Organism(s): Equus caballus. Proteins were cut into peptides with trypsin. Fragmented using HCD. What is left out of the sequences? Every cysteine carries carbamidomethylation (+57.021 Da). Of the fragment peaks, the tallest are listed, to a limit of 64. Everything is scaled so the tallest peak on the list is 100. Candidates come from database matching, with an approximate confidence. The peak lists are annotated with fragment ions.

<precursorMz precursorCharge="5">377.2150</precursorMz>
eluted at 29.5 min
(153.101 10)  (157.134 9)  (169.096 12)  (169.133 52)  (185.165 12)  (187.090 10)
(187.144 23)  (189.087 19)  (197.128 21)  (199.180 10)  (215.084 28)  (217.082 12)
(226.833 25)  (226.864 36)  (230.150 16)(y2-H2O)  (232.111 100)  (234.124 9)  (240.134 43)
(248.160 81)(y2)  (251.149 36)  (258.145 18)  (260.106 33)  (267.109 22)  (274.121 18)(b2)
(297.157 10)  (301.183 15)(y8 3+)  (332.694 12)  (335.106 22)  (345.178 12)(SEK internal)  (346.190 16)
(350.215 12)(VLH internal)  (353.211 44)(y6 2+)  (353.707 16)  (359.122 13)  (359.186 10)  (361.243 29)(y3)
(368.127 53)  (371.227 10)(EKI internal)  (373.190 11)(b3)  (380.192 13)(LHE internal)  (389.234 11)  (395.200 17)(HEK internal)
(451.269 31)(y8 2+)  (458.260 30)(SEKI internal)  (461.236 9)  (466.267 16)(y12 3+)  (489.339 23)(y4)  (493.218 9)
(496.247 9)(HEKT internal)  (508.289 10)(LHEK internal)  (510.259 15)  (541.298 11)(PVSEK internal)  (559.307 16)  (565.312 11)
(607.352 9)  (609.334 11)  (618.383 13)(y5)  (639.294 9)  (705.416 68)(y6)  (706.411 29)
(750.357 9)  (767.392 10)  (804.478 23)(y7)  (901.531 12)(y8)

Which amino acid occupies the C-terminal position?
K = lysine.

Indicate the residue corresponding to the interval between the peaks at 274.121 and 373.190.
Taking the difference yields 99.069, in agreement with valine (V), residue mass 99.068.

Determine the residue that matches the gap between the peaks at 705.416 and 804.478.
The match is valine (V): gap 99.062, residue mass 99.068.

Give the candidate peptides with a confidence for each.
LCVLHEKTPVSEKITK
Reliability: 99%
Runners-up: n/a

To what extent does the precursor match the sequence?
The calculated value is m/z 377.2152, and the resulting error is -0.4 ppm.

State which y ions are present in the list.
y2, y3, y4, y5, y6, y7, y8 and y12.